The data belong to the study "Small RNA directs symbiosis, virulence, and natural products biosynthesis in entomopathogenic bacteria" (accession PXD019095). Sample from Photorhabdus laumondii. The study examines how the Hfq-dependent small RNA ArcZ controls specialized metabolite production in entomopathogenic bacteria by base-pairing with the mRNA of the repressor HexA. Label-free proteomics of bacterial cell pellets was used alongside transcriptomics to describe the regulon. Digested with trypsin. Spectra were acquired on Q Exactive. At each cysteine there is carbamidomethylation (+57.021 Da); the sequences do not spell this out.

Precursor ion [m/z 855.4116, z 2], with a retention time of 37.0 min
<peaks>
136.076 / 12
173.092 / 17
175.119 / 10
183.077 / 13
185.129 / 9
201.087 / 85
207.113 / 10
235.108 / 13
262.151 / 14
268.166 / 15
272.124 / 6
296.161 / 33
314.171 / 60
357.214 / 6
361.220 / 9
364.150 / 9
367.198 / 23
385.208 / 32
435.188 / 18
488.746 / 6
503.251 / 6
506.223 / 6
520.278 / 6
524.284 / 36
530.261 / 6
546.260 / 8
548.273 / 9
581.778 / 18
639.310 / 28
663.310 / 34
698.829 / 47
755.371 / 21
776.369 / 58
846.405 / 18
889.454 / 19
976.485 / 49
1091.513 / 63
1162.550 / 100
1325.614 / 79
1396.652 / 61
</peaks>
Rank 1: EAIAYADSIHDYVSR
Conf.: almost certain, 99%
Molecular formula: C75H112N20O26 | Monoisotopic mass: 1708.8057 Da | Mass error: +1.7 ppm | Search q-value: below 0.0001 | Taxon: Photorhabdus laumondii | Order not shown by the fragments: E1-A2
Labelled peaks:
<peaks>
136.076 / 12 imm. Y
173.092 / 17 a2+
175.119 / 10 y1+
183.077 / 13 b2-H2O+
185.129 / 9 AI internal
201.087 / 85 b2+
207.113 / 10 AY-CO internal
235.108 / 13 AY internal
262.151 / 14 y2+
268.166 / 15 unknown
272.124 / 6 unknown
296.161 / 33 b3-H2O+
314.171 / 60 b3+
357.214 / 6 a4+
361.220 / 9 y3+
364.150 / 9 unknown
367.198 / 23 b4-H2O+
385.208 / 32 b4+
435.188 / 18 unknown
488.746 / 6 y8++
503.251 / 6 unknown
506.223 / 6 unknown
520.278 / 6 a5+
524.284 / 36 y4+
530.261 / 6 b5-H2O+
546.260 / 8 y9++
548.273 / 9 b5+
581.778 / 18 y10++
639.310 / 28 y5+
663.310 / 34 y11++
698.829 / 47 y12++
755.371 / 21 y13++
776.369 / 58 y6+
846.405 / 18 prec-H2O++
889.454 / 19 y7+
976.485 / 49 y8+
1091.513 / 63 y9+
1162.550 / 100 y10+
1325.614 / 79 y11+
1396.652 / 61 y12+
</peaks>